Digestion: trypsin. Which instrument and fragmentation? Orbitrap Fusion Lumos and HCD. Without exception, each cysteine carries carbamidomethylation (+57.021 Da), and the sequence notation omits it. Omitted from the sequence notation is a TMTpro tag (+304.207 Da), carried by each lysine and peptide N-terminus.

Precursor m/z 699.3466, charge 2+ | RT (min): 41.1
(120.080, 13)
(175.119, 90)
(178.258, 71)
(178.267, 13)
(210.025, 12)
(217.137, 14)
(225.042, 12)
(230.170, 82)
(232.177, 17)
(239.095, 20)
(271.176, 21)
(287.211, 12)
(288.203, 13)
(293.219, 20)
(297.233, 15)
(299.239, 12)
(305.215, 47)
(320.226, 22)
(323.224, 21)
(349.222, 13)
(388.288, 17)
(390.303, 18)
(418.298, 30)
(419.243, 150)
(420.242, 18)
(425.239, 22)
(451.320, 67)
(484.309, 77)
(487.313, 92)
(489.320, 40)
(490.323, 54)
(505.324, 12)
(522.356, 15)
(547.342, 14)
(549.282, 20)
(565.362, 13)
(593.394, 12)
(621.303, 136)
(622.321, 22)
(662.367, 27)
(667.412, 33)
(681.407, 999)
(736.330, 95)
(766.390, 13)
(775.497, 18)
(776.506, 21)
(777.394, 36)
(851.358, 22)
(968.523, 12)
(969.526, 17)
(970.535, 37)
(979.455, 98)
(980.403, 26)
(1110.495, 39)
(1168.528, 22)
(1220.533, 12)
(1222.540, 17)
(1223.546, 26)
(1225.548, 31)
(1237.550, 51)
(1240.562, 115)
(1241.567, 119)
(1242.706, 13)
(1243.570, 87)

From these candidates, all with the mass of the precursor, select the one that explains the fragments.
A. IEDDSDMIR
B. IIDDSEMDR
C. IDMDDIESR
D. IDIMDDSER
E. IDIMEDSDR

IEDDSDMIR, choice A.

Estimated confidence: high, 99%
Assigned peaks: [(175.119, "y1"), (288.203, "y2"), (419.243, "y3"), (621.303, "y5"), (736.330, "y6"), (851.358, "y7"), (980.403, "y8"), (418.298, "b1"), (547.342, "b2"), (662.367, "b3"), (777.394, "b4"), (979.455, "b6"), (1110.495, "b7"), (271.176, "y2-NH3"), (390.303, "a1"), (305.215, "whole tag")]